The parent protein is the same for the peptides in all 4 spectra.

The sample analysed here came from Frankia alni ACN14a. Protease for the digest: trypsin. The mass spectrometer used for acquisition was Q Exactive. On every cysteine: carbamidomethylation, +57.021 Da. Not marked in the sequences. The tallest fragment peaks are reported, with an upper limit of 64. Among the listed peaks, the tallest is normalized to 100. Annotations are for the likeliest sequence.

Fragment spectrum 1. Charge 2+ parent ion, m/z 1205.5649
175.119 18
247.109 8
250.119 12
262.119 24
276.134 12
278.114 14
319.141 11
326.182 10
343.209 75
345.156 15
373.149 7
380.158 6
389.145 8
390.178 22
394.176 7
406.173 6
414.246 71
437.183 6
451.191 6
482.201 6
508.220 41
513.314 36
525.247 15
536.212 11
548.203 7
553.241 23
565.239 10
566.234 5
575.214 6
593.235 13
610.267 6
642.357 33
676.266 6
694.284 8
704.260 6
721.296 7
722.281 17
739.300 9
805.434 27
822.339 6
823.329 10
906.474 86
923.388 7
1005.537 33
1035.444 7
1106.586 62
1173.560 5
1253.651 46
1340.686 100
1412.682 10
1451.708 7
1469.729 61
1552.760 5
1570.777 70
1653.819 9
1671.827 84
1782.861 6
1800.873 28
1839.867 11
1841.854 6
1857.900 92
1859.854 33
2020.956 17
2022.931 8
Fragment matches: y1 +R = 175.119; y3 +PA = 343.209; y4 +A = 414.246; y5 +V = 513.314; y6 +E = 642.357; y8 +TY = 906.474; y9 +V = 1005.537; y10 +T = 1106.586; y11 +F = 1253.651; y12 +S = 1340.686; y13 +E = 1469.729; y14 +T = 1570.777; y15 +T = 1671.827; y16 +E = 1800.873; y17 +G = 1857.900; y18 +Y = 2020.956; b3 +AGF = 276.134; b4 +N = 390.178; b5 +Y = 553.241; b6 +G = 610.267; b7 +E = 739.300; y3-NH3 = 326.182; y13-H2O = 1451.708; y14-H2O = 1552.760; y15-H2O = 1653.819; y16-H2O = 1782.861; y17-H2O = 1839.867; b4-NH3 = 373.149; b5-NH3 = 536.212; b6-NH3 = 593.235; b7-H2O = 721.296; b7-NH3 = 722.281; b8-H2O = 822.339; b8-NH3 = 823.329; b9-H2O = 923.388; a5 = 525.247; int(NY-CO) = 250.119; int(FN) = 262.119; int(NY) = 278.114; int(GFN) = 319.141; int(GFNY) = 482.201
Shortlist:
1) AGFNYGETTESFTVTYEVAPAR | 99%

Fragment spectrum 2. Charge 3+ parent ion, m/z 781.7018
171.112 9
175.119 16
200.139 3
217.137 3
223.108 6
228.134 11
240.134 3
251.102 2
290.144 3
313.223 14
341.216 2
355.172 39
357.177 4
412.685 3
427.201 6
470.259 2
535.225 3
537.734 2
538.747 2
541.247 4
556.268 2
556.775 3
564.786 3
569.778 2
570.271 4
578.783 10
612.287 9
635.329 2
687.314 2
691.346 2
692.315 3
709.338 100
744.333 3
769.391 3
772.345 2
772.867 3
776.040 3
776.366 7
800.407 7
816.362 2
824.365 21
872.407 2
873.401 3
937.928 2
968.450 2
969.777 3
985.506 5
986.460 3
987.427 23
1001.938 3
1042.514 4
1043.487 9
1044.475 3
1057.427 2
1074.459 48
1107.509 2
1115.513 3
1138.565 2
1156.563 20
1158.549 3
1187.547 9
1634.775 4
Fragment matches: y1 +R = 175.119; y2 +D = 290.144; y3 +H = 427.201; y4 +N = 541.247; y5 +A = 612.287; y6 +P = 709.338; y6^2+ = 355.172; y7 +D = 824.365; y7^2+ = 412.685; y8 +Y = 987.427; y9 +S = 1074.459; y9^2+ = 537.734; y10 +I = 1187.547; y14^2+ = 772.345; y18^2+ = 1001.938; y21^2+ +GGI = 1115.513; b2 +IG = 171.112; b3 +G = 228.134; b4 +I = 341.216; b5 +E = 470.259; b8 +KSD = 800.407; b10 +GQ = 985.506; b11 +G = 1042.514; b12 +N = 1156.563; b12^2+ = 578.783; b13^2+ +I = 635.329; b16 +SYD = 1634.775; y6-NH3 = 692.315; y9-NH3 = 1057.427; b12-H2O = 1138.565; b12-H2O^2+ = 569.778; b12-NH3^2+ = 570.271; a3 = 200.139; a4 = 313.223; p-NH3^3+ = 776.040; int(SY-CO) = 223.108; int(SY) = 251.102; int(GGIE) = 357.177; int(PANHD) = 535.225
Shortlist:
1) IGGIEKSDGQGNISYDPANHDR | 99%

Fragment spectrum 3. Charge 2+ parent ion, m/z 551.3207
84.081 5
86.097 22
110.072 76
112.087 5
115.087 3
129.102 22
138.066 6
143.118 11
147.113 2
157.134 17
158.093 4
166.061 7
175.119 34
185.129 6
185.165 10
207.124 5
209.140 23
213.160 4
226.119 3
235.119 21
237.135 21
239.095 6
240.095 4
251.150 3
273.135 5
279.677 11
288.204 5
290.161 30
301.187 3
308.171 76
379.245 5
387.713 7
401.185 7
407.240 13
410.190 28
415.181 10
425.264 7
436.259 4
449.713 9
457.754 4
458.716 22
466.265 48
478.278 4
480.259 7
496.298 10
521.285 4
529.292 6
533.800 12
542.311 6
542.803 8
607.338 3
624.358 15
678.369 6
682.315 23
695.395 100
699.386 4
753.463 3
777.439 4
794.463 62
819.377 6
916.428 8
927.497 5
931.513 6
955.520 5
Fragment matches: y1 +R = 175.119; y2 +L = 288.204; y3 +H = 425.264; y4 +A = 496.298; y5 +Q = 624.358; y6 +A = 695.395; y7 +V = 794.463; y8 +H = 931.513; y8^2+ = 466.265; b3 +GLH = 308.171; b4 +V = 407.240; b5 +A = 478.278; y1-NH3 = 158.093; y6-NH3 = 678.369; y7-NH3 = 777.439; y8-NH3^2+ = 457.754; b3-H2O = 290.161; a2 = 143.118; a4 = 379.245; p-H2O^2+ = 542.311; p-NH3^2+ = 542.803; int(HV-CO) = 209.140; int(HV) = 237.135; int(LH) = 251.150; immonium L/I = 86.097; immonium H = 110.072; immonium R-NH3 = 112.087
Shortlist:
1) GLHVAQAHLR | 90%

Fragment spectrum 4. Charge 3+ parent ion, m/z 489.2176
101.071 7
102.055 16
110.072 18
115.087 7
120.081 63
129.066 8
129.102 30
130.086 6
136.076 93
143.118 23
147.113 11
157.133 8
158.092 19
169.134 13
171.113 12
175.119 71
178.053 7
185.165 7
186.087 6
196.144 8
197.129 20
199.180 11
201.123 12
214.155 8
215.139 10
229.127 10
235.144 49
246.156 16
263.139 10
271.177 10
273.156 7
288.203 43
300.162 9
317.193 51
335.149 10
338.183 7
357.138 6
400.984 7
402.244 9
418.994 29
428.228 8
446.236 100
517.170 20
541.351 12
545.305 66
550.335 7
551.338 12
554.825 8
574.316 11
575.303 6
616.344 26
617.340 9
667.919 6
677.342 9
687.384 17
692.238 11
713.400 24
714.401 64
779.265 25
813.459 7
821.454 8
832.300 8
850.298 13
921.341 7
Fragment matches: y1 +R = 175.119; y2 +A = 246.156; y3 +A = 317.193; y4 +E = 446.236; y5 +V = 545.305; y5^2+ = 273.156; y6 +A = 616.344; y7 +A = 687.384; b4 = 357.138; b5 +C = 517.170; b7 +FD = 779.265; b8 +A = 850.298; b9 +A = 921.341; y1-NH3 = 158.092; y2-NH3 = 229.127; y3-NH3 = 300.162; y4-H2O = 428.228; b8-H2O = 832.300; int(AV-CO) = 143.118; int(AV) = 171.113; int(PGDCFD) = 692.238; immonium E = 102.055; immonium F = 120.081
Shortlist:
1) SPGDCFDAAVEAAR | 99%

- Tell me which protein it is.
  Oxidoreductase,alpha subunit (FRAAL1051, Q0RRU9).

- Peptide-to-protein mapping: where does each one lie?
  AGFNYGETTESFTVTYEVAPAR (244-265), SPGDCFDAAVEAAR (414-427), IGGIEKSDGQGNISYDPANHDR (506-527), GLHVAQAHLR (580-589).

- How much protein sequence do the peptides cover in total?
  10% coverage, from 68 of 656 residues.